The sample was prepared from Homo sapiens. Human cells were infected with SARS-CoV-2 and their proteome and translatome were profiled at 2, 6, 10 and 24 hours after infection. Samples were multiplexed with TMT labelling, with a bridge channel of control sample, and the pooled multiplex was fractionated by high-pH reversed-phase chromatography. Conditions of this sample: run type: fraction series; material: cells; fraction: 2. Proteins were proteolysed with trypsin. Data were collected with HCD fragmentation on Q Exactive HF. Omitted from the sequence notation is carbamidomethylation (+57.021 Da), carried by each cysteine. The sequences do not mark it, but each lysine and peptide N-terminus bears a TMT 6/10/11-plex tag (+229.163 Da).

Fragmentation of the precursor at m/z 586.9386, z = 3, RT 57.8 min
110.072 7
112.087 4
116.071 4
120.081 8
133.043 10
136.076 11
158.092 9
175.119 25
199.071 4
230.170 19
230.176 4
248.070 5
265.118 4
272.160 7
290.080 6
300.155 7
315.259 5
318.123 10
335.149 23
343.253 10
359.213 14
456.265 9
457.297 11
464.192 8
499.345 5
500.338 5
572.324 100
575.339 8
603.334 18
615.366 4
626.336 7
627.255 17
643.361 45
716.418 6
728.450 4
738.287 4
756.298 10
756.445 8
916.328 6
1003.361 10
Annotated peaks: {"y1 +R": 175.119, "y2 +C": 335.149, "y3 +E": 464.192, "y4 +Y": 627.255, "y5 +E": 756.298, "y6 +C": 916.328, "y7 +S": 1003.361, "b1 +I": 343.253, "b2 +N": 457.297, "b3 +D": 572.324, "b4 +A": 643.361, "b5 +L": 756.445, "y1-NH3": 158.092, "y2-NH3": 318.123, "y5-H2O": 738.287, "b4-NH3": 626.336, "a1": 315.259, "a4": 615.366, "a5": 728.450, "internal SC": 248.070, "internal ALS": 272.160, "internal CE": 290.080, "internal DAL": 300.155, "imm R-NH3": 112.087, "imm C(cam)": 133.043, "imm Y": 136.076, "tag ion": 230.170}
Peptide: INDALSCEYECR, almost certain
Modified residues: only the fixed ones
Calculated mass: 1757.7916 Da
Intensity explained: 80%
Bond coverage: 11 of 11
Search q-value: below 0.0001
Protein's organism: Homo sapiens